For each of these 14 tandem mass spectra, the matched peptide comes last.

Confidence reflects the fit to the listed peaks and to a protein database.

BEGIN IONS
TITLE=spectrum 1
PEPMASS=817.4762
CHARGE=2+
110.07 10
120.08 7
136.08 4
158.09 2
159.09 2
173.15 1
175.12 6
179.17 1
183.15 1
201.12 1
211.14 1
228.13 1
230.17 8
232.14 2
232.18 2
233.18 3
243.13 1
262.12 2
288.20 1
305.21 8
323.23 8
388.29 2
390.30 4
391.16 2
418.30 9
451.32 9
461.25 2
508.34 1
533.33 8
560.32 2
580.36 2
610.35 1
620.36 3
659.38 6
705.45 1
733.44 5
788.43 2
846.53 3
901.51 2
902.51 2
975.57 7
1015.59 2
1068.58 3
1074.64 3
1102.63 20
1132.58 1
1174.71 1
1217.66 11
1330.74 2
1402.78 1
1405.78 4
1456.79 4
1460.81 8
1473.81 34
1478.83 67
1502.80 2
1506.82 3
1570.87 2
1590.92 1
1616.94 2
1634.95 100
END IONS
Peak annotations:
  158.09 y1-17
  175.12 y1
  232.14 y2
  305.21 cleaved tag
  390.30 a1
  418.30 b1
  461.25 y4
  533.33 b2
  560.32 y5
  620.36 b3
  659.38 y6
  705.45 a4
  733.44 b4
  788.43 y7
  846.53 b5
  901.51 y8
  975.57 b6
  1074.64 b7
Call: [TMTpro]-IDSIIEVVQTGR (99%)
Modifications: a TMTpro tag on the N-terminus; Source protein: MAGUK p55 subfamily member 6 isoform X1 (MPP6, A0A9F5N2D9); Taxon: Python bivittatus; Order taken from the database: Q9-T10

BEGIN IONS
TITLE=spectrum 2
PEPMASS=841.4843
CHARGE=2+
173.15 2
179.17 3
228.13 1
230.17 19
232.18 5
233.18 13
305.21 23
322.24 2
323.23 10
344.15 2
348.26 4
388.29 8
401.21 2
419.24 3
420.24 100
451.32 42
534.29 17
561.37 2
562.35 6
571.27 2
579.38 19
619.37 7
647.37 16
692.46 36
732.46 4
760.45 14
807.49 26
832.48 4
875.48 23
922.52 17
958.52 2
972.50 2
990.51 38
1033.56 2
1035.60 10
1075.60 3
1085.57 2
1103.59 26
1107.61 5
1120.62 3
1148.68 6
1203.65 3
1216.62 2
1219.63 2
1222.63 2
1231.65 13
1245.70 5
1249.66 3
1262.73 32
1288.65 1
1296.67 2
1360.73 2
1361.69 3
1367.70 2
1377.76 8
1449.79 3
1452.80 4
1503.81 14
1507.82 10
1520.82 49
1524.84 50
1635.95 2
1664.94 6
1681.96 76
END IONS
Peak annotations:
  228.13 int(NL)
  305.21 cleaved tag
  344.15 int(LDD)
  420.24 b1
  451.32 y1
  534.29 b2
  561.37 y2-18
  562.35 y2-17
  579.38 y2
  619.37 a3
  647.37 b3
  692.46 y3
  732.46 a4
  760.45 b4
  807.49 y4
  832.48 parent-18^2
  875.48 b5
  922.52 y5
  972.50 b6-18
  990.51 b6
  1035.60 y6
  1075.60 a7
  1103.59 b7
  1148.68 y7
  1203.65 a8
  1231.65 b8
  1245.70 y8-17
  1262.73 y8
  1681.96 parent
Call: [TMTpro]-DNLLDDLQK[TMTpro] (99%)
Modifications: a TMTpro tag on the N-terminus and a TMTpro tag on K9; Source protein: Desmin (DES, A0A9F2KTA2); Taxon: Python bivittatus; Order taken from the database: none

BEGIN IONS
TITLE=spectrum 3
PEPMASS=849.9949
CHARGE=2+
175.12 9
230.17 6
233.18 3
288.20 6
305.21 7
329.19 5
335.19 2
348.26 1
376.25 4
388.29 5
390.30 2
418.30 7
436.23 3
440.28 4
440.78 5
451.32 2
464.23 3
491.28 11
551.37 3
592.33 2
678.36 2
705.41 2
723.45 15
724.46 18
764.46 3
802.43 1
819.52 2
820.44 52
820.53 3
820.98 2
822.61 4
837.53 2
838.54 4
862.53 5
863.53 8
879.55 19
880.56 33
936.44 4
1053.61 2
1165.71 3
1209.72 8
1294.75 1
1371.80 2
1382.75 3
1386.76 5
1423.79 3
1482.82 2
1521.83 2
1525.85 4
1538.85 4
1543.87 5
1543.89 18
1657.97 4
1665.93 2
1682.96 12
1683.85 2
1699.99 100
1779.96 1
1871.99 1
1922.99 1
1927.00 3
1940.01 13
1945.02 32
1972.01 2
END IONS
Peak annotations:
  175.12 y1
  305.21 cleaved tag
  329.19 y3
  348.26 a1
  376.25 b1
  440.28 y8^2
  491.28 b2
  551.37 int(PALLR)
  592.33 b3
  705.41 b4
  802.43 b5-18
  820.44 b5
  862.53 y8-17
  879.55 y8
Call: [TMTpro]-ADTLDPALLRPGR (99%)
Modifications: a TMTpro tag on the N-terminus; Source protein: 26S proteasome regulatory subunit 6B (PSMC4, A0A9F2R0A0); Taxon: Python bivittatus; Order taken from the database: P6-R10, P11-G12

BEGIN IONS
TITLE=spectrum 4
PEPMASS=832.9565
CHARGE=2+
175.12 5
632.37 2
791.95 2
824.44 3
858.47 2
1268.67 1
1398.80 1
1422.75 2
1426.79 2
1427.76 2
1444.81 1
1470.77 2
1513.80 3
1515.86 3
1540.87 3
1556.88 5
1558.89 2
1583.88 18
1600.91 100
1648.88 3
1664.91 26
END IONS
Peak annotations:
  175.12 y1
  632.37 y6
  824.44 parent-17^2
  858.47 y8
  1426.79 b11-64
  1664.91 parent
Call: [TMTpro]-AM[Oxidation]QRPETAATLR (90%)
Modifications: a TMTpro tag on the N-terminus and oxidation on M2; Source protein: Small ribosomal subunit protein bS6m (MRPS6, A0A9F2QTF9); Taxon: Python bivittatus; Order taken from the database: A1-R4, P5-E6, T7-L11

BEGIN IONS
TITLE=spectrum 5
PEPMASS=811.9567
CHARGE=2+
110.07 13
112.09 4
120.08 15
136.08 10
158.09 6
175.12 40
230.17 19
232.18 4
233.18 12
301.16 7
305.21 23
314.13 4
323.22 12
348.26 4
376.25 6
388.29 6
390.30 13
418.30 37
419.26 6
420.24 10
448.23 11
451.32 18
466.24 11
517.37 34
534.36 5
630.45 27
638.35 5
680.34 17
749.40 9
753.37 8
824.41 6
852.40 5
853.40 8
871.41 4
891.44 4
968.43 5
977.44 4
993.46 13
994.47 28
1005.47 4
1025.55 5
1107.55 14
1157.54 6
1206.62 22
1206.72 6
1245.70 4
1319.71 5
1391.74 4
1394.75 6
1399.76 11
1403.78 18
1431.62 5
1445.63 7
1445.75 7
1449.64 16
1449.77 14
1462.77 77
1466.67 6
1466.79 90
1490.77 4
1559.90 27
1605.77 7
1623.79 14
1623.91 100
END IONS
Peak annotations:
  112.09 imm(R-17)
  136.08 imm(Y)
  158.09 y1-17
  175.12 y1
  305.21 cleaved tag
  314.13 int(PSE)
  390.30 a1
  418.30 b1
  517.37 b2
  630.45 b3
  680.34 y6
  993.46 y9
Call: [TMTpro]-LVIPSELGYGDR (90%)
Modifications: a TMTpro tag on the N-terminus; Source protein: peptidylprolyl isomerase (FKBP2, A0A9F3QTA2); Taxon: Python bivittatus; Order taken from the database: P4-E6, L7-D11

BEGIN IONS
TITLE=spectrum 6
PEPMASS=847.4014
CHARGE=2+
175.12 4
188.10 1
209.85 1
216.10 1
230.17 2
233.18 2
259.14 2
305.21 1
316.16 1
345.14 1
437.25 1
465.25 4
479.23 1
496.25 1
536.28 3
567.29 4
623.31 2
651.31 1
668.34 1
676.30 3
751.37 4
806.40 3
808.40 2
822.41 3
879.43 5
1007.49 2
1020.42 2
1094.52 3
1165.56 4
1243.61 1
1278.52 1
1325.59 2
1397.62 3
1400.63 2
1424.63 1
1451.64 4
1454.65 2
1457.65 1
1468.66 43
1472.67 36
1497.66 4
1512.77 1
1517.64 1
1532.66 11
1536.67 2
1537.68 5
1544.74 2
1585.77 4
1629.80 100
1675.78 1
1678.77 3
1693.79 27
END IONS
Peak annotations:
  175.12 y1
  259.14 y2-17
  305.21 cleaved tag
  316.16 y3-17
  437.25 a1
  465.25 b1
  479.23 y4-17
  496.25 y4
  536.28 b2
  567.29 y5
  623.31 b3
  651.31 y6-17
  668.34 y6
  751.37 b4
  808.40 y8-64
  822.41 b5
  879.43 b6
  1007.49 y10-64
  1094.52 y11-64
  1165.56 y12-64
  1400.63 b11-18
  1693.79 parent
Call: [TMTpro]-C[Carbamidomethyl]ASQAGM[Oxidation]TAYGTR (90%)
Modifications: a TMTpro tag on the N-terminus, carbamidomethylation on C1 and oxidation on M7; Source protein: Calponin (CNN3, A0A9F2QUM1); Taxon: Python bivittatus; Order taken from the database: Y10-T12

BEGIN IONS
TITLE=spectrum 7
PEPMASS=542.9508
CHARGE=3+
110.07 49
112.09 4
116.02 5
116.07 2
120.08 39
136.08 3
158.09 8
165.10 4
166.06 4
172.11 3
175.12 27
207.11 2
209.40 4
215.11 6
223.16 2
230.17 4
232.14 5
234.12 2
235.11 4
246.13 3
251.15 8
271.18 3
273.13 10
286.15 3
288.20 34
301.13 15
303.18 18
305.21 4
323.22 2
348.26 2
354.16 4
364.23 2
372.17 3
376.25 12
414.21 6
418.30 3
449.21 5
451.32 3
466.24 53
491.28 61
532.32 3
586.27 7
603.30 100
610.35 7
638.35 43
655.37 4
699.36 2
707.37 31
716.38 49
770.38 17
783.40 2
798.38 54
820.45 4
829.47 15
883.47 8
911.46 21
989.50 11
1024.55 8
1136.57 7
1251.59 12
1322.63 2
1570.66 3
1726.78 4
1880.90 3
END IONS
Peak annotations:
  110.07 imm(H)
  112.09 imm(R-17)
  120.08 imm(F)
  136.08 imm(Y)
  158.09 y1-17
  175.12 y1
  207.11 int(YA-28)
  215.11 y2-17
  223.16 int(IH-28)
  232.14 y2
  235.11 int(YA)
  251.15 int(IH)
  273.13 int(HY-28)
  286.15 y3-17
  301.13 int(HY)
  303.18 y3
  305.21 cleaved tag
  348.26 a1
  364.23 int(IIH)
  372.17 int(HYA)
  376.25 b1
  414.21 int(IHY)
  449.21 y4-17
  466.24 y4
  491.28 b2
  586.27 y5-17
  603.30 y5
  610.35 a3
  638.35 b3
  699.36 y6-17
  716.38 y6
  770.38 a4
  798.38 b4
  829.47 y7
  883.47 a5
  911.46 b5
  989.50 y8
  1024.55 b6
  1136.57 y9
  1251.59 y10
Call: [TMTpro]-ADFC[Carbamidomethyl]IIHYAGR (99%)
Modifications: a TMTpro tag on the N-terminus and carbamidomethylation on C4; Order taken from the database: none

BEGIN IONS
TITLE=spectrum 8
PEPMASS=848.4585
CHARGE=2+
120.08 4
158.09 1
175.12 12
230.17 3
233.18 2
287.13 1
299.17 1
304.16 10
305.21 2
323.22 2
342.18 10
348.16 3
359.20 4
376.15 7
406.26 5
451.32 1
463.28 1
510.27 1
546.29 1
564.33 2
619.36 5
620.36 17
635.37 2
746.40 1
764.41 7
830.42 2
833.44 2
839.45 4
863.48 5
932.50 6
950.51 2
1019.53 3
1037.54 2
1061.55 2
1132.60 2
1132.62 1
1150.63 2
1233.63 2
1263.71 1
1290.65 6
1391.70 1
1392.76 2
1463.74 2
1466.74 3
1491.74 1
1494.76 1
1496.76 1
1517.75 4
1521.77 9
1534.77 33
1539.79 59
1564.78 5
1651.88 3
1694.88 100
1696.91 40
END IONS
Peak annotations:
  158.09 y1-17
  175.12 y1
  287.13 y2-17
  304.16 y2
  305.21 cleaved tag
  406.26 b1
  463.28 b2
  546.29 y4
  564.33 b3
  635.37 b4
  746.40 y6
  764.41 b5
  833.44 y7
  839.45 parent-18^2
  863.48 b6
  932.50 y8
  950.51 b7
  1019.53 b8-18
  1037.54 b8
  1061.55 y9
  1132.62 b9-18
  1150.63 b9
  1233.63 y11
  1263.71 b10
  1290.65 y12
  1392.76 b11
Call: [TMTpro]-TGTAEVSSILEER (99%)
Modifications: a TMTpro tag on the N-terminus; Source protein: ATP synthase subunit alpha (ATP5F1A, A0A9F2WLS9); Taxon: Python bivittatus; Order taken from the database: none

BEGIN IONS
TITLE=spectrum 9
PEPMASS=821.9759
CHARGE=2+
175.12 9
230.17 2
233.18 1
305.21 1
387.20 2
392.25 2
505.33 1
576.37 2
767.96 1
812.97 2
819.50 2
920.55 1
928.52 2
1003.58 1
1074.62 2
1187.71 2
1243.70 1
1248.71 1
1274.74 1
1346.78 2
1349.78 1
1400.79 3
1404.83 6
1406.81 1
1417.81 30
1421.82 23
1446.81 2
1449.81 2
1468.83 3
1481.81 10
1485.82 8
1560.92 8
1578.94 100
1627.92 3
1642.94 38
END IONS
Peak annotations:
  175.12 y1
  305.21 cleaved tag
  387.20 y3
  392.25 b1
  505.33 b2
  576.37 b3
  812.97 parent-18^2
  819.50 y4
  920.55 y5
  1003.58 y6-64
  1074.62 y7-64
  1187.71 y8-64
  1404.83 b8-64
  1468.83 b8
  1642.94 parent
Call: [TMTpro]-SLAM[Oxidation]TK[TMTpro]PDR (90%)
Modifications: a TMTpro tag on the N-terminus, oxidation on M4 and a TMTpro tag on K6; Source protein: Dynein heavy chain, cytosolic (DYNC1H1, A0A9F3QUA9); Taxon: Python bivittatus; Order taken from the database: P7-D8

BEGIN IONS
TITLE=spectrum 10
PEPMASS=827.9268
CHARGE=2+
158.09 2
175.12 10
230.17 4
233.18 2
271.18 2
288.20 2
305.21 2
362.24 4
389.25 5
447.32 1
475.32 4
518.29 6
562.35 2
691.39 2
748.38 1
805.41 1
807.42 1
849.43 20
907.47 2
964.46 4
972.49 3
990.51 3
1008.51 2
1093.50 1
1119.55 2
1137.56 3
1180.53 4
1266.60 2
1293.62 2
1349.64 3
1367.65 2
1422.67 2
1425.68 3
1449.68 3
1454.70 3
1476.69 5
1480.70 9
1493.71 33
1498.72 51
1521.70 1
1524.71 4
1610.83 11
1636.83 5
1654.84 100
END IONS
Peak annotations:
  158.09 y1-17
  175.12 y1
  271.18 y2-17
  288.20 y2
  305.21 cleaved tag
  362.24 b1
  389.25 y3
  447.32 a2
  475.32 b2
  518.29 y4
  562.35 b3
  691.39 b4
  748.38 y6
  849.43 y7
  907.47 b6
  964.46 y8
  990.51 b7-18
  1008.51 b7
  1093.50 y9
  1119.55 b8-18
  1137.56 b8
  1180.53 y10
  1266.60 b9
  1293.62 y11
  1349.64 b10-18
  1367.65 b10
  1654.84 parent
Call: [TMTpro]-GLSEDTTEETLR (99%)
Modifications: a TMTpro tag on the N-terminus; Source protein: Nucleolin (NCL, A0A9F5ITY6); Taxon: Python bivittatus; Order taken from the database: none

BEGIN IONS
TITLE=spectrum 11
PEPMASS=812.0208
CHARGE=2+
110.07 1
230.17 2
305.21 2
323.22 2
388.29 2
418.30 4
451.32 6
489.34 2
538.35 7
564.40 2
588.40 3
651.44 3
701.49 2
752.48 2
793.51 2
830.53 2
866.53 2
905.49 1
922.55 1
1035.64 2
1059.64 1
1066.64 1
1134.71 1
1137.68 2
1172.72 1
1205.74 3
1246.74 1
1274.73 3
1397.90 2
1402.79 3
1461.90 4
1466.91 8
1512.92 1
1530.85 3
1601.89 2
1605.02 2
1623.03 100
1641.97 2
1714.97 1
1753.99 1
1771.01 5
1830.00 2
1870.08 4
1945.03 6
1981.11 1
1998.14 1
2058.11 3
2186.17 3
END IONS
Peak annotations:
  305.21 cleaved tag
  418.30 b1
  451.32 y1
  489.34 b2
  564.40 y2
  588.40 b3
  701.49 b4
  793.51 y4
  830.53 b5
  922.55 y5
  1035.64 y6
  1059.64 b7
  1134.71 y7
  1172.72 b8
  1205.74 y8
  1623.03 parent
Call: [TMTpro]-IAVLETQLK[TMTpro] (90%)
Modifications: a TMTpro tag on the N-terminus and a TMTpro tag on K9; Source protein: KN motif and ankyrin repeat domain-containing protein 2 (KANK2, A0A9F5N3A5); Taxon: Python bivittatus; Order taken from the database: T6-Q7

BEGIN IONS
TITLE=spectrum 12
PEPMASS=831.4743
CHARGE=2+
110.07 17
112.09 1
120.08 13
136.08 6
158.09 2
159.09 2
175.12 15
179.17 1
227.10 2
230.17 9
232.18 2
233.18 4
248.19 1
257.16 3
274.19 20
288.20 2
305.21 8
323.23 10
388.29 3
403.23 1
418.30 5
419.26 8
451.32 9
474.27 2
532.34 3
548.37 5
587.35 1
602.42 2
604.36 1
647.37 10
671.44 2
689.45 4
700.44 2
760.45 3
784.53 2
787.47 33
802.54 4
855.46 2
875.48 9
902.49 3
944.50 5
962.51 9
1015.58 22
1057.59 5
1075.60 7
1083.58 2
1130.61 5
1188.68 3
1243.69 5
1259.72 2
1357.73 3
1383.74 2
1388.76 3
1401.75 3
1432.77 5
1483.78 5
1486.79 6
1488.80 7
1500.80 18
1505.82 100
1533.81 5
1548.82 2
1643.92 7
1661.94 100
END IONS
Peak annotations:
  112.09 imm(R-17)
  158.09 y1-17
  175.12 y1
  257.16 y2-17
  274.19 y2
  305.21 cleaved tag
  403.23 y3
  419.26 b1
  474.27 y4
  532.34 b2
  587.35 y5
  647.37 b3
  700.44 y6
  760.45 b4
  787.47 y7
  875.48 b5
  902.49 y8
  944.50 b6-18
  962.51 b6
  1015.58 y9
  1057.59 b7-18
  1075.60 b7
  1130.61 y10
  1188.68 b8
  1243.69 y11
  1259.72 b9
  1388.76 b10
  1661.94 parent
Call: [TMTpro]-NLDLDSIIAEVR (99%)
Modifications: a TMTpro tag on the N-terminus; Order taken from the database: none

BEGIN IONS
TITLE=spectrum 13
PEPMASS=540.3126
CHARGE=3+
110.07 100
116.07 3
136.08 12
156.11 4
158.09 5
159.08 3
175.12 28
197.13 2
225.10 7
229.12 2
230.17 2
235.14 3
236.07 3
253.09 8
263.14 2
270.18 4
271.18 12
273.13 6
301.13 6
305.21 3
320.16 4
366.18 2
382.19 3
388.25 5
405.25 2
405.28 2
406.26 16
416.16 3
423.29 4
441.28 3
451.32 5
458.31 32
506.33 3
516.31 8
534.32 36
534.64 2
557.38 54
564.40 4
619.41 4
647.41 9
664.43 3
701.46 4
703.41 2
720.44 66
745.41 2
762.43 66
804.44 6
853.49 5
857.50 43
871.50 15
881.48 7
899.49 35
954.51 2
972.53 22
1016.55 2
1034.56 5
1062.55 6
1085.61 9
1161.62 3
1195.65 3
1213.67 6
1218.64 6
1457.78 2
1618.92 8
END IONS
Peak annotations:
  110.07 imm(H)
  136.08 imm(Y)
  158.09 y1-17
  175.12 y1
  225.10 int(DH-28)
  229.12 int(ID)
  235.14 int(YV-28)
  253.09 int(DH)
  263.14 int(YV)
  270.18 int(VGI)
  271.18 y2-17
  273.13 int(HY-28)
  301.13 int(HY)
  305.21 cleaved tag
  320.16 int(YVG)
  366.18 int(IDH)
  406.26 b1
  416.16 int(DHY)
  441.28 y4-17
  458.31 y4
  506.33 a2
  516.31 b2-18
  534.32 b2
  534.64 parent-17^3
  557.38 y5
  619.41 a3
  647.41 b3
  703.41 y6-17
  720.44 y6
  745.41 b4-17
  762.43 b4
  857.50 y7
  871.50 a5
  881.48 b5-18
  899.49 b5
  954.51 y8-18
  972.53 y8
  1034.56 a6
  1062.55 b6
  1085.61 y9
  1161.62 b7
  1213.67 y10
  1218.64 b8
  1618.92 parent
Call: [TMTpro]-TQIDHYVGIIR (99%)
Modifications: a TMTpro tag on the N-terminus; Source protein: Reticulon (RTN3, A0A9F5J055); Taxon: Python bivittatus; Order taken from the database: none

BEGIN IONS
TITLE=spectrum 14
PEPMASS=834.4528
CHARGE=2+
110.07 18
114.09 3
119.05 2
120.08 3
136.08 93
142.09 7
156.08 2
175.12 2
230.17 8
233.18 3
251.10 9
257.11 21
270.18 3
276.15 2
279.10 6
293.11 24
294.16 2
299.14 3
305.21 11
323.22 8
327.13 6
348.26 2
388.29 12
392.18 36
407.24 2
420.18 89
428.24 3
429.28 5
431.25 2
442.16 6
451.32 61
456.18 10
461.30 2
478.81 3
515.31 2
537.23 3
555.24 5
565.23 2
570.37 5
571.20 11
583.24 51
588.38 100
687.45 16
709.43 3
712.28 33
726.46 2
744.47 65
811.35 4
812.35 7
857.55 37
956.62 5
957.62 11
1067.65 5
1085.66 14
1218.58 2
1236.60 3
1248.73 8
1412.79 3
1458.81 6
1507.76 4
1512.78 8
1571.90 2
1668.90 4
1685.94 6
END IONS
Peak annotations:
  110.07 imm(H)
  114.09 a1
  136.08 imm(Y)
  142.09 b1
  251.10 int(DY-28)
  257.11 b2
  270.18 int(VLG)
  279.10 int(DY)
  293.11 int(YE)
  294.16 int(GVH)
  299.14 int(YY-28)
  305.21 cleaved tag
  327.13 int(YY)
  392.18 a3
  407.24 int(LGVH)
  420.18 b3
  429.28 y5^2
  442.16 int(DYY)
  451.32 y1
  456.18 int(YYE)
  478.81 y6^2
  555.24 a4
  565.23 b4-18
  570.37 y2-18
  571.20 int(DYYE)
  583.24 b4
  588.38 y2
  687.45 y3
  712.28 b5
  726.46 y4-18
  744.47 y4
  811.35 b6
  857.55 y5
  956.62 y6
  1067.65 y7-18
  1085.66 y7
  1248.73 y8
Call: [Acetyl]-VDYYEVLGVHK[TMTpro] (99%)
Modifications: acetylation on the N-terminus and a TMTpro tag on K11; Source protein: DnaJ homolog subfamily B member 6 isoform X1 (DNAJB6, A0A9F2PLN2); Taxon: Python bivittatus; Order taken from the database: none

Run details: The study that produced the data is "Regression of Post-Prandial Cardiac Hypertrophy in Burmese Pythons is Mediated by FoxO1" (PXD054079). This sample is of Python bivittatus origin. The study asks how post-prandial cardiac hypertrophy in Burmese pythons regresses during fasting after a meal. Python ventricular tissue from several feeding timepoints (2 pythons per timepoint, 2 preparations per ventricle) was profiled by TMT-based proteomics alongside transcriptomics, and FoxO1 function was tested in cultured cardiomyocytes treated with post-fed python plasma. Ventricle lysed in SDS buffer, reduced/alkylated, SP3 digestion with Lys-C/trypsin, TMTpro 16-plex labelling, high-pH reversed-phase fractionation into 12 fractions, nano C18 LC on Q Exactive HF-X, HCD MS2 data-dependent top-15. Proteolysis was carried out with trypsin. Which instrument? Q Exactive HF-X. Fragment peaks have been charge-reduced to 1+ wherever their charge could be determined.